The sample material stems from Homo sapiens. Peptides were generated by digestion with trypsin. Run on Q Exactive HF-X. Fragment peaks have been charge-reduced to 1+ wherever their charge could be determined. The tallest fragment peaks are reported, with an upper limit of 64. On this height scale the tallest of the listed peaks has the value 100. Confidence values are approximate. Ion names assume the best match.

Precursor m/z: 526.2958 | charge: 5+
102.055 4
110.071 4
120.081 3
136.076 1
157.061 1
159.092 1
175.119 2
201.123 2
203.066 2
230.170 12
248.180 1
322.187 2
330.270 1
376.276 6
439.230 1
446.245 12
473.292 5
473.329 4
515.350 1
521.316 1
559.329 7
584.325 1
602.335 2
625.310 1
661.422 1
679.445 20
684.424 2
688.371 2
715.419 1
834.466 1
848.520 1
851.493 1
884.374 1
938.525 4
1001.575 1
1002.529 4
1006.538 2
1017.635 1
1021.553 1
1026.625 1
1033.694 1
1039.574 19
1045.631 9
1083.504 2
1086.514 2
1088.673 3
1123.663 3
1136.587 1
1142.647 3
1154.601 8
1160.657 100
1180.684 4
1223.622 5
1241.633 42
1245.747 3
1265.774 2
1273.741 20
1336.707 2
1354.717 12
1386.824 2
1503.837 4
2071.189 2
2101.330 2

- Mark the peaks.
  imm. E = 102.06, imm. F = 120.08, internal IS = 201.12, internal SD = 203.07, cleaved tag = 230.17, y1 = 376.28, b2 = 446.25, internal K[+229.1629]D = 473.29, y2-NH3 = 515.35, b3 = 559.33, internal EK[+229.1629]D-H2O = 584.33, internal EK[+229.1629]D = 602.34, y3 = 679.45, b4 = 688.37, internal DLEK[+229.1629] = 715.42, y5-NH3 = 834.47, y5 = 851.49, y6 = 938.53, a5 = 1017.64, y7 = 1039.57, b5 = 1045.63, y8-H2O = 1136.59, b6-H2O = 1142.65, y8 = 1154.60, b6 = 1160.66, y9-H2O = 1223.62, y9 = 1241.63, a7 = 1245.75, b7 = 1273.74, y10-H2O = 1336.71, y10 = 1354.72, b8 = 1386.82

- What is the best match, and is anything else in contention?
  1) [+229.1629]-TDLEK[+229.1629]DIISDTSGDFRK[+229.1629] - 99%

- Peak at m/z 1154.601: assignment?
  m/z: 1154.601 | Ion: y8 | Description: the last 8 residues (DTSGDFRK), charge 1+

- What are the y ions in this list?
  y1, y3, y5, y6, y7, y8, y9 and y10.

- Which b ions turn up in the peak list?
  b2, b3, b4, b5, b6, b7 and b8.